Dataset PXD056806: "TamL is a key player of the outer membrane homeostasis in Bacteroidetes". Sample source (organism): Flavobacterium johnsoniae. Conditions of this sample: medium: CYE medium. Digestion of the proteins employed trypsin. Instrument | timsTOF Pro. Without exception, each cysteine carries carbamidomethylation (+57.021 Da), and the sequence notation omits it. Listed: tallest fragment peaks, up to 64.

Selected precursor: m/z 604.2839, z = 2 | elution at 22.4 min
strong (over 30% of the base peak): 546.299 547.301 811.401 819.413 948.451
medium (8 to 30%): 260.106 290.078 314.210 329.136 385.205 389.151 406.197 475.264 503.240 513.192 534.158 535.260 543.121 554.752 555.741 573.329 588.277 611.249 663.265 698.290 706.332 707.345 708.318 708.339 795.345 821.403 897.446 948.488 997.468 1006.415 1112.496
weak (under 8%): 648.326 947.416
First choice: VCEICANSVR (0.99)
Formula: C47H82N16O17S2
Mass error: +3.9 ppm
Backbone bonds with an ion: 6 of 9
Taxon: Flavobacterium johnsoniae
Stretches of unproven order: N7-R10
Peaks accounted for: b2 260.106 | b3 389.151 | y4 475.264 | y5 546.299 | y9 2+ 554.752 | y6 706.332 | y7 819.413 | y8 948.451